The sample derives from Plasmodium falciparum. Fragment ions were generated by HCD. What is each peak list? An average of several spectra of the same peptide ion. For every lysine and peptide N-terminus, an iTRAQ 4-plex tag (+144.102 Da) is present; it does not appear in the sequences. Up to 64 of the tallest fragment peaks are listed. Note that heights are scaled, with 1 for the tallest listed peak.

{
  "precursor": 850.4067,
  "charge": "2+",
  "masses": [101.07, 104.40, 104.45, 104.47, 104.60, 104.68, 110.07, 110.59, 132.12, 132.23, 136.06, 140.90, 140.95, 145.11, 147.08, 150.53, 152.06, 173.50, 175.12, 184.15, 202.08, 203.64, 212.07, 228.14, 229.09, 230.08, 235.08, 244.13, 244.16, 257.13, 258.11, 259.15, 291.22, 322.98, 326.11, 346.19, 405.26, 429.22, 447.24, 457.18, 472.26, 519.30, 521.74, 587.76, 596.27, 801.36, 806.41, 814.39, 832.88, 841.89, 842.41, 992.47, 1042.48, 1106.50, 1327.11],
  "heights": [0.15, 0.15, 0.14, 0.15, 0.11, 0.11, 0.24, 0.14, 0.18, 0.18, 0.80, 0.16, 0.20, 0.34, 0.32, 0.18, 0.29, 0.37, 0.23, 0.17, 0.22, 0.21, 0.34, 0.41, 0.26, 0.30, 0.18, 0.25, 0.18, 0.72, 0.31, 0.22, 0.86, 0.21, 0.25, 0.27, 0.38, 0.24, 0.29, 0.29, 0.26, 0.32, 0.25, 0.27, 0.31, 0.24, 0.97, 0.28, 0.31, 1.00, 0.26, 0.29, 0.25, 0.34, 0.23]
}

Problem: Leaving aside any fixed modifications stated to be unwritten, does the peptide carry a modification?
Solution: No, there is none to report.

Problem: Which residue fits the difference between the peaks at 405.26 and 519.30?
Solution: The gap is 114.04, which matches asparagine (N), residue mass 114.04.

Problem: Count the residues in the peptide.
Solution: Number of residues: 12.

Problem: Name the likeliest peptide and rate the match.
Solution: SNTFNNNNMNNK (confident, 98%)

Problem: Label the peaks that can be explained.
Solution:
* 841.89 = precursor-NH3++
* 291.22 = y1+
* 405.26 = y2+
* 145.11 = intact tag
* 1106.50 = y8+
* 519.30 = y3+
* 457.18 = internal-NNNN
* 992.47 = y7+
* 447.24 = b3+
* 346.19 = b2+
* 842.41 = precursor-NH3++ iso1
* 429.22 = b3-H2O+

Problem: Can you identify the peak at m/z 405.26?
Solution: The peak at m/z 405.26 is y2+: the last 2 residues (NK), charge 1+.

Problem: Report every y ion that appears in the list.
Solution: y1, y2, y3, y7 and y8.

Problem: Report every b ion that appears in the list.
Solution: b2 and b3.